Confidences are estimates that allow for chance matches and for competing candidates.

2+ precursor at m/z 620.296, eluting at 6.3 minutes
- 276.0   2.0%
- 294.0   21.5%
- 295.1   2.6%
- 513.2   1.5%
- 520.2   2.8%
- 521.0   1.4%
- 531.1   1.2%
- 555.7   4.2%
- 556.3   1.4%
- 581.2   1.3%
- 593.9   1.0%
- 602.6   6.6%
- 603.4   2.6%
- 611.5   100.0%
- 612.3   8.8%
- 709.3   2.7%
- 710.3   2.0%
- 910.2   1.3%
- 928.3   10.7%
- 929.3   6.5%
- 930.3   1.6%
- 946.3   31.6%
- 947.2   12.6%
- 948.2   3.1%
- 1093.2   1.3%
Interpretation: EATNDKATDFK, 99%
Mods: none
Explained intensity: 82%
Cleavages seen: 4 of 10
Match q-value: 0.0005
Stretches of unproven order: T3-D5, K6-D9, F10-K11
Interpreted peaks:
- 276.0   2.0% = y2-18
- 294.0   21.5% = y2
- 295.1   2.6% = ?
- 513.2   1.5% = b5-18
- 520.2   2.8% = y9^2+
- 521.0   1.4% = ?
- 531.1   1.2% = b5
- 555.7   4.2% = y10^2+
- 556.3   1.4% = ?
- 581.2   1.3% = ?
- 593.9   1.0% = ?
- 602.6   6.6% = ?
- 603.4   2.6% = ?
- 611.5   100.0% = precursor-18^2+
- 612.3   8.8% = ?
- 709.3   2.7% = y6
- 710.3   2.0% = ?
- 910.2   1.3% = ?
- 928.3   10.7% = b9-18
- 929.3   6.5% = ?
- 930.3   1.6% = ?
- 946.3   31.6% = b9
- 947.2   12.6% = b9 iso1
- 948.2   3.1% = ?
- 1093.2   1.3% = ?

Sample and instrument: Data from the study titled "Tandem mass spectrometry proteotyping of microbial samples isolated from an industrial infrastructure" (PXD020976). Protease: trypsin. Instrument for these spectra: LTQ Orbitrap. Fragment tolerance: 0.5 m/z.